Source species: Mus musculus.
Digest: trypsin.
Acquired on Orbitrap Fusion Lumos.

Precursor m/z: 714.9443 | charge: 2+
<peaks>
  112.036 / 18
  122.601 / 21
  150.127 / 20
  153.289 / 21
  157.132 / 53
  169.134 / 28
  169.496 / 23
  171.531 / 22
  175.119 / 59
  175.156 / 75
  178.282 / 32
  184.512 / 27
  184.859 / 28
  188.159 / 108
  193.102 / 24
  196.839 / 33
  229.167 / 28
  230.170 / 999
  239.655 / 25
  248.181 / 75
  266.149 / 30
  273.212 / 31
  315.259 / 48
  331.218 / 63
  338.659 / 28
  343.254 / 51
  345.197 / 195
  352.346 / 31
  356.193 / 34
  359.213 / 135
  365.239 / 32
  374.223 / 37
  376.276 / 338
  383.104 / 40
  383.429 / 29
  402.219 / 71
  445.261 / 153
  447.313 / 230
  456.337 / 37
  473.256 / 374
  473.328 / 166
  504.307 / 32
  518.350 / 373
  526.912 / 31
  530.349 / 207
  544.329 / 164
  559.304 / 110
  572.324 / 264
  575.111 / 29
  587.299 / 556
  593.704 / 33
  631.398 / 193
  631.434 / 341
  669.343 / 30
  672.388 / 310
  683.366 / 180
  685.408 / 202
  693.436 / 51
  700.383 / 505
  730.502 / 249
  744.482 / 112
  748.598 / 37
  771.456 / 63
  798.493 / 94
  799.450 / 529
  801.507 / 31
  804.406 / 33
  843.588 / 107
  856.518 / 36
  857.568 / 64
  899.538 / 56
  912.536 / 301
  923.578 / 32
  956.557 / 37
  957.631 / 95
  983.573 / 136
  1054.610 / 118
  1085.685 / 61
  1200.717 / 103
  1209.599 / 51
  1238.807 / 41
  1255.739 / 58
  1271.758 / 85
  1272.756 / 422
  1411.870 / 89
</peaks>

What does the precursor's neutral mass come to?
Take the m/z, subtract 1.00728, multiply what remains by 2, and you get 1427.874 Da.

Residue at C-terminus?
Lysine, i.e. K.

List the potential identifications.
[TMT6plex]-ENVILTGPK[TMT6plex] (confidence 99%)

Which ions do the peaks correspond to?
230.170 intact tag; 331.218 a1; 359.213 b1; 376.276 y1; 445.261 a2; 473.256 b2; 473.328 y2; 530.349 y3; 544.329 a3; 572.324 b3; 631.398 y4; 685.408 b4; 744.482 y5; 798.493 b5; 857.568 y6; 899.538 b6; 956.557 b7

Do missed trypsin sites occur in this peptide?
It has none.

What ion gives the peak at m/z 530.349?
Assignment for m/z 530.349: y3, i.e. the last 3 residues (GPK), charge 1+.